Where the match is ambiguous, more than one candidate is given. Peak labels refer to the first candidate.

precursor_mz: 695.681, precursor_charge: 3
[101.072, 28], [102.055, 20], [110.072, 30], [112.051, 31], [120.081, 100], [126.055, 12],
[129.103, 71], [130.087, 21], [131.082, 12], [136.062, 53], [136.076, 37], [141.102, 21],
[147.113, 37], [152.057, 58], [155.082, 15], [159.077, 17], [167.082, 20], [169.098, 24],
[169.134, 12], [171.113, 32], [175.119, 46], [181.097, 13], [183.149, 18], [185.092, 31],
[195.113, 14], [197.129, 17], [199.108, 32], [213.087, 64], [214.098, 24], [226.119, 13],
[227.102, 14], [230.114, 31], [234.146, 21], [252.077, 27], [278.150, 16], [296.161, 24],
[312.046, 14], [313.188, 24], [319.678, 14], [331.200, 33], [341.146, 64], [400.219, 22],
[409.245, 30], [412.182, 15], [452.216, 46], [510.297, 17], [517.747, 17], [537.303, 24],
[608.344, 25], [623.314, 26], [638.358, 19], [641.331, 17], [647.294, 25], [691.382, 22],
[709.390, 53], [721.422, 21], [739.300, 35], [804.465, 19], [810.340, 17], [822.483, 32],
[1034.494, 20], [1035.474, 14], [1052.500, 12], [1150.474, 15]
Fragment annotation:
* 147.113 = y1+
* 234.146 = y2+
* 331.200 = y3+
* 739.300 = y7+
* 810.340 = y8+
* 1150.474 = y11+
* 199.108 = b2+
* 296.161 = b3+
* 510.297 = b5+
* 638.358 = b6+
* 709.390 = b7+
* 822.483 = b8+
* 129.103 = y1-H2O+
* 130.087 = y1-NH3+
* 313.188 = y3-H2O+
* 400.219 = y4-H3PO4+
* 641.331 = y7-H3PO4+
* 1052.500 = y11-H3PO4+
* 181.097 = b2-H2O+
* 278.150 = b3-H2O+
* 691.382 = b7-H2O+
* 804.465 = b8-H2O+
* 171.113 = a2+
* 226.119 = internal AGP
* 341.146 = internal PDQ
* 409.245 = internal PPTI
* 412.182 = internal PDQA
* 537.303 = internal PPTIQ
* 608.344 = internal PPTIQA
* 101.072 = imm. Q
Putative peptide: TPPTIQAILPDQAGPSS[+79.9663]PSK [85%]; alternatively TPPTIQAILPDQAGPS[+79.9663]SPSK [15%]
Chemical formula: C88H146N23O33P
Calculated mass: 2084.0191 Da
Share of listed intensity explained: 46%
Backbone bonds with an ion: 12 of 19
Precursor neutral mass: 2084.021 Da

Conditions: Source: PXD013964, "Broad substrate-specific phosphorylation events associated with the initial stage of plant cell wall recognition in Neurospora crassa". The sample is from Neurospora crassa. Sample details: strain: FGSC 2489; genotype: wild type; medium: Vogel's salts, pre-grown on 2% sucrose; treatment: cellobiose; dose: 0.5%; time: 2 minute; extract: IMAC phosphopeptide enrichment. What were the spectra measured on? Q Exactive.